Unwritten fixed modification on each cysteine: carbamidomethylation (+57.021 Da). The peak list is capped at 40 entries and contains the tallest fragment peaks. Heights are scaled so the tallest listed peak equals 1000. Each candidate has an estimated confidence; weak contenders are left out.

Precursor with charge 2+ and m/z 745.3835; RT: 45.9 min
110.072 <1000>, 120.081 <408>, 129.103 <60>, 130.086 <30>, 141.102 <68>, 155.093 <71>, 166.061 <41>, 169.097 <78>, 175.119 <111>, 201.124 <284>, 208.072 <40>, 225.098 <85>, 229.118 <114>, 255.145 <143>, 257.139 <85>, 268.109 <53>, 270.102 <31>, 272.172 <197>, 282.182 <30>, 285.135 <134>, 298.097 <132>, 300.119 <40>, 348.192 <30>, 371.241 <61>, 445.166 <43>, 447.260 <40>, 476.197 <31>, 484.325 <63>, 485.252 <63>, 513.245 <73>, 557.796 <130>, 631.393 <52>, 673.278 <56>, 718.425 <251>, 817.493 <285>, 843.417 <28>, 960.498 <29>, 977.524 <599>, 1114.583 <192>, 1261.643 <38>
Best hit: DLFHCVSFIVPR
Reliability: 99%
Alternative assignments: nothing close
Modified residues: only the fixed ones; Calculated mass: 1488.7548 Da; Matched intensity: 88%; Bond coverage: 10 of 11; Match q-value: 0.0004; Protein: Alpha-2-macroglobulin (A2M, F6RI47); Position in protein: 82-93; Observed mass: 1488.752 Da; Residues the ladder does not order: D1-L2
Labelled peaks: {"imm(H)": 110.072, "y8": 977.524, "imm(F)": 120.081, "y7": 817.493, "a2": 201.124, "y6": 718.425, "y2": 272.172, "y9": 1114.583, "y2-NH3": 255.145, "internal-FH": 285.135, "internal-HC": 298.097, "y9^2": 557.796, "b2": 229.118, "y1": 175.119, "internal-FH-CO": 257.139, "b4": 513.245, "a4": 485.252, "y4": 484.325, "y3": 371.241, "b5": 673.278, "y5": 631.393, "internal-FHC": 445.166, "internal-VSFI": 447.260, "y10": 1261.643, "internal-HC-CO": 270.102, "a3": 348.192, "y8-NH3": 960.498}

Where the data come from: Sample species: Equus caballus. Conditions of this sample: material: synovial fluid; extract: native (no depletion). The digestion used trypsin. MS/MS acquired on Q Exactive.